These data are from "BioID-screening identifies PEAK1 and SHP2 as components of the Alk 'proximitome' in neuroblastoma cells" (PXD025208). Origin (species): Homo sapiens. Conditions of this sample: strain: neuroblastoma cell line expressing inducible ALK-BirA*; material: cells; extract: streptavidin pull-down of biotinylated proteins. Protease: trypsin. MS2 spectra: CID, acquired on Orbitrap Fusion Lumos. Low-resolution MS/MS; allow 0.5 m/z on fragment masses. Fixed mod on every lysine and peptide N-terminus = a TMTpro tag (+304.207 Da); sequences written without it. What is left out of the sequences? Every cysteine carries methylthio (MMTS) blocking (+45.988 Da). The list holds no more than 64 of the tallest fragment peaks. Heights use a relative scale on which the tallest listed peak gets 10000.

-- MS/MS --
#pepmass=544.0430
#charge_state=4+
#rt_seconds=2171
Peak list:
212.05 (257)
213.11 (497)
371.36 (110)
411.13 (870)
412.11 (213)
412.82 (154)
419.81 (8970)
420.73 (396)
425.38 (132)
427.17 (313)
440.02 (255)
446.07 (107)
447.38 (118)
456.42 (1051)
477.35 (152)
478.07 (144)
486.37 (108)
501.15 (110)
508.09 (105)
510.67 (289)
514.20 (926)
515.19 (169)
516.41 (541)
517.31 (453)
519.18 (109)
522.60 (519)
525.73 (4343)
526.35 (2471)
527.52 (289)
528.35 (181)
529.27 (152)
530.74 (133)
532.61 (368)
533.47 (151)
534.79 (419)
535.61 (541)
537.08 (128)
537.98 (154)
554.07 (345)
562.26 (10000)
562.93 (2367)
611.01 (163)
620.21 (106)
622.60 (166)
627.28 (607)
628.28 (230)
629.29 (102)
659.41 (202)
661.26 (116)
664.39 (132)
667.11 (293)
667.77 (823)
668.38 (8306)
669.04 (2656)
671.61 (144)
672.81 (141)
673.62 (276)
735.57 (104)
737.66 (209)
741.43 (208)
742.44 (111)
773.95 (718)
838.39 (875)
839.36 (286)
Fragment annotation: y3 427.17; y4 514.20; y5 627.28; y6 741.43; y7 838.39; y7^2+ 419.81; y9^2+ 525.73; b3^2+ 456.42; b5^2+ 562.26; b7^2+ 668.38; b9^2+ 773.95; y7-NH3^2+ or y7-H2O^2+ 411.13; y4 M+1 515.19; y5 M+1 628.28; y6 M+1 742.44; y7 M+1 839.36
Candidate sequences:
- SKSPDPDPNLSHDR (very high)
Calculated monoisotopic mass: 2172.1420 Da; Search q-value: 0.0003; Protein: Synaptopodin-2 (SYNPO2, Q9UMS6); Residues: 224-237; Protein's organism: Homo sapiens; Measured neutral mass: 2172.143 Da